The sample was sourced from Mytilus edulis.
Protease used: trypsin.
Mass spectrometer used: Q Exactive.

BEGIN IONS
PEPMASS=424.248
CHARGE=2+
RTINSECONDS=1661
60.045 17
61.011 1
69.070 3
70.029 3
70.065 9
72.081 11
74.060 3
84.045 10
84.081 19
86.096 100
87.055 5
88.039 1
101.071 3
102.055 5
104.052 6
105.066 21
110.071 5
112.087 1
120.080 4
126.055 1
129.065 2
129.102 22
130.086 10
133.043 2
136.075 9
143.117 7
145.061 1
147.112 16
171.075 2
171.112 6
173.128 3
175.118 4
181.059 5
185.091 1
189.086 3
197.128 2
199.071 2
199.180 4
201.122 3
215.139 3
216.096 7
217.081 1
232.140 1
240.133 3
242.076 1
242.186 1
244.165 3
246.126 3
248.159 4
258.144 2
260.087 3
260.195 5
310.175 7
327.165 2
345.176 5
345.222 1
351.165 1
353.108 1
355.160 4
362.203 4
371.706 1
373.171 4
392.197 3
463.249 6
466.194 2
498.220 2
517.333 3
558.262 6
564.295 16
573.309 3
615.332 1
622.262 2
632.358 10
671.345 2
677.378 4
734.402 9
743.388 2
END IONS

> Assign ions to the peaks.
immonium T	74.060
immonium K-NH3	84.081
immonium L/I	86.096
immonium N	87.055
y1-H2O	129.102
y1-NH3	130.086
a2	143.117
y1	147.112
b2	171.112
int. IT-H2O	197.128
int. IT	215.139
int. TN	216.096
y2	248.159
y3-NH3	345.176
y3	362.203
y4	463.249
y5	564.295
y6	677.378
y7	734.402

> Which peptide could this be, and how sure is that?
LGITTNTK (prob. 98%)

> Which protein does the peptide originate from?
SRCR domain-containing protein (MEDL_37371, A0A8S3T0M2), residues 1224 to 1231 (shared; other genes: 1).

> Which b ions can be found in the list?
b2.

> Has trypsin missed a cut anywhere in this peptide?
The peptide contains none.